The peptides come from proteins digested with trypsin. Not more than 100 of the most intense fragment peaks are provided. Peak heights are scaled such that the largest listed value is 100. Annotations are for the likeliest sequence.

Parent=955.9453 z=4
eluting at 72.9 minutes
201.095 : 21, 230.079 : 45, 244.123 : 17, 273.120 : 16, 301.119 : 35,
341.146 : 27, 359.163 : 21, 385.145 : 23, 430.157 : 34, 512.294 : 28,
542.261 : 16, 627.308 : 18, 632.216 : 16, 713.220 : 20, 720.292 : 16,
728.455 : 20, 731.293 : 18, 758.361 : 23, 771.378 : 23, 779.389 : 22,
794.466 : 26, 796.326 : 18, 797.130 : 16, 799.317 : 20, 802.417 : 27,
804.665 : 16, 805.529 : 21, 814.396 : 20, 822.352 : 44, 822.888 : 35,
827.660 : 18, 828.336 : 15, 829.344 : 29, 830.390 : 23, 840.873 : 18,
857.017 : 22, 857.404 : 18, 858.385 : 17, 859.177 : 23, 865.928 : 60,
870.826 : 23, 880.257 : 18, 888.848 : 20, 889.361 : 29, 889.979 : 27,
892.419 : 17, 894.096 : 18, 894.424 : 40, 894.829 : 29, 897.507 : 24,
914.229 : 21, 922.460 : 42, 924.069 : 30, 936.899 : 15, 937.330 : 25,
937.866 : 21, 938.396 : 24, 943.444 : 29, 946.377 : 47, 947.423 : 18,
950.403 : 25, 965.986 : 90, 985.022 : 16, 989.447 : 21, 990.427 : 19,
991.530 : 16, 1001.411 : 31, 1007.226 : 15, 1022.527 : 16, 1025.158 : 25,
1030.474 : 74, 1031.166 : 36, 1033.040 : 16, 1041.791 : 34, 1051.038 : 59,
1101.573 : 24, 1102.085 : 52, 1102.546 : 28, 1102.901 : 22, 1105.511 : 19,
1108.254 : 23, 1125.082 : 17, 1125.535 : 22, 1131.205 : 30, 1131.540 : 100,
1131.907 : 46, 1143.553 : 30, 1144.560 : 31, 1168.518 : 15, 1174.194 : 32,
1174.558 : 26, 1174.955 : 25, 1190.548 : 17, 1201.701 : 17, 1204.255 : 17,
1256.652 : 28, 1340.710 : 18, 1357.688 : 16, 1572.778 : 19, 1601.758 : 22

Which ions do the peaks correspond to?
- y33+++ M+1, 1131.54
- y19++, 965.99
- y9, 1030.47
- y17++, 865.93
- y21++, 1051.04
- b3, 230.08
- b5, 430.16
- y10 M+1, 1144.56
- y10, 1143.55
- y33+++, 1131.21
- b18++, 889.36
- y8, 943.44
- y11, 1256.65
- y4, 512.29
- y6, 758.36
- y15, 1572.78
- b7, 632.22
- y20++, 1022.53
- internal SNA, 273.12
- y12, 1357.69
- b24++, 1168.52
- b19-H2O++, 936.90

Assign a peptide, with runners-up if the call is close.
GGDAESDVYEGHTDSVTGLSISASGATLLSNAMDHTVR
Reliability: 99%

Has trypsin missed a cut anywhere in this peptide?
No missed cleavages.

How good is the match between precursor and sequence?
The calculated m/z comes out at 955.9446, for an error of +0.7 ppm.